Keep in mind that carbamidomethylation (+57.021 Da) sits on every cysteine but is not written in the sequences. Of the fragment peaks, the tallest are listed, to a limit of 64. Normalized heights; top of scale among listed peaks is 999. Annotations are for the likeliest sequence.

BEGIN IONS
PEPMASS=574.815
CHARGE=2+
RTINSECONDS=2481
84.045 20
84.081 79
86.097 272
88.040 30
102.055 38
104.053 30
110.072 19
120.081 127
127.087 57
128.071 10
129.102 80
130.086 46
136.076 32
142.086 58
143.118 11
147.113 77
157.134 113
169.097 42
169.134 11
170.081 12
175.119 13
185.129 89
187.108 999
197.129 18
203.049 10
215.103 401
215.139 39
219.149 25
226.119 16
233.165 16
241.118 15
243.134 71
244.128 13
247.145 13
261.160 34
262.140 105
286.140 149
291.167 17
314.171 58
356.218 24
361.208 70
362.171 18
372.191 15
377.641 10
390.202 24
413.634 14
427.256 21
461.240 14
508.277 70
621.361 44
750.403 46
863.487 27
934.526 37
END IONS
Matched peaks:
* 147.11 = y1 +K
* 262.14 = y2 +D
* 361.21 = y3 +V
* 508.28 = y4 +F
* 621.36 = y5 +I
* 750.40 = y6 +E
* 863.49 = y7 +L
* 934.53 = y8 +A
* 215.10 = b2 +DV
* 286.14 = b3 +A
* 129.10 = y1-H2O
* 130.09 = y1-NH3
* 244.13 = y2-H2O
* 88.04 = a1
* 187.11 = a2
* 157.13 = internal-AL-CO
* 185.13 = internal-AL
* 215.14 = internal-LE-CO
* 219.15 = internal-FV-CO
* 233.17 = internal-IF-CO
* 243.13 = internal-LE
* 247.15 = internal-FV
* 261.16 = internal-IF
* 314.17 = internal-ALE
* 356.22 = internal-LEI
* 362.17 = internal-FVD
* 372.19 = internal-EIF-H2O
* 390.20 = internal-EIF
* 427.26 = internal-ALEI
* 84.05 = imm E-H2O
* 84.08 = imm K-NH3
* 86.10 = imm L/I
* 102.06 = imm E
* 120.08 = imm F
Candidate: DVALEIFVDK
How sure: very strong, 99%
Mods: none
Share of listed intensity explained: 89%
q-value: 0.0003

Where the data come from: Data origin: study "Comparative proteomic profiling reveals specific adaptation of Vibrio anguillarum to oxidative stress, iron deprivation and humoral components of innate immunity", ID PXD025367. The biological material was derived from Vibrio anguillarum. Proteins were proteolysed with trypsin. The measurements used Q Exactive as the mass spectrometer and HCD for fragmentation.